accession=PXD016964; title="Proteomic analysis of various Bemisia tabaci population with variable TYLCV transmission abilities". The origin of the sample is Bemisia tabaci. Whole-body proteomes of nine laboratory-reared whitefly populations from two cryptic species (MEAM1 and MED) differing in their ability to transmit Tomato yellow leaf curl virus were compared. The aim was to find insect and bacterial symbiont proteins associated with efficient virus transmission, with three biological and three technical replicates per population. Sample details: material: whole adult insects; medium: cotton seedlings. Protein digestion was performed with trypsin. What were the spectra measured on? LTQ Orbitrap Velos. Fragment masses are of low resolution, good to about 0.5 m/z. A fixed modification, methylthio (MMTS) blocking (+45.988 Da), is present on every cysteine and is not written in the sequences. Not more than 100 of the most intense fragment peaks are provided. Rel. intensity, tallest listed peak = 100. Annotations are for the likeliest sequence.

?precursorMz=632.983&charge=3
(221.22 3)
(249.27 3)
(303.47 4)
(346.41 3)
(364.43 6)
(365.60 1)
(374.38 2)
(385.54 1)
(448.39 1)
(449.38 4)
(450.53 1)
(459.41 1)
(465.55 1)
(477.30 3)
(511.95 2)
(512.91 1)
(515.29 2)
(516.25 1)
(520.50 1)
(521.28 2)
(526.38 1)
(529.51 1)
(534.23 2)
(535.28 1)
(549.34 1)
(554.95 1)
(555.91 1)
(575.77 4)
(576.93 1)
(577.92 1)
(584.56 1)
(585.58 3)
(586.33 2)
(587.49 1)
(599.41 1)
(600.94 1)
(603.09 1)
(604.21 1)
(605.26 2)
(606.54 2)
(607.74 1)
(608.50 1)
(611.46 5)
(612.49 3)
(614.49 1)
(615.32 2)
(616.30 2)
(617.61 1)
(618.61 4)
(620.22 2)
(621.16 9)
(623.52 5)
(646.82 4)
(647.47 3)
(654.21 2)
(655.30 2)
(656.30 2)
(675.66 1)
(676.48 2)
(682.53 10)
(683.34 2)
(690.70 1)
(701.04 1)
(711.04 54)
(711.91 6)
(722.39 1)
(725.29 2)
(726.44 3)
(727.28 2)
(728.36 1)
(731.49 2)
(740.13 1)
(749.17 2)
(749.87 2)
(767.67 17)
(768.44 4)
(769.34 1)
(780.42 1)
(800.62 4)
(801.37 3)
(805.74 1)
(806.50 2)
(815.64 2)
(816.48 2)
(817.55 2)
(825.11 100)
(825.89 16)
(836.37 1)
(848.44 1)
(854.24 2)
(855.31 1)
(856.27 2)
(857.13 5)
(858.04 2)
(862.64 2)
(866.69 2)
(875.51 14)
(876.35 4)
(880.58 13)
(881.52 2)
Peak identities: y2 = 303.47, y10^2 = 611.46, y12^2 = 682.53, y13^2 = 711.04, y14^2 = 767.67, y15^2 = 825.11, y16^2 = 875.51, b2 = 249.27, b3 = 364.43, b4 = 477.30, a2 = 221.22, b3 iso1 = 365.60
Interpretation: FTDLGAAYEVLSDPDKR (confidence 99%)
Modifications: none; Monoisotopic mass: 1895.9265 Da; Explained intensity: 52%; Cleavages seen: 7 of 16; Source protein: J domain-containing protein (BEMITA_LOCUS8193, A0A9P0AC25); Residues whose order the peaks leave open: Y8-D15, K16-R17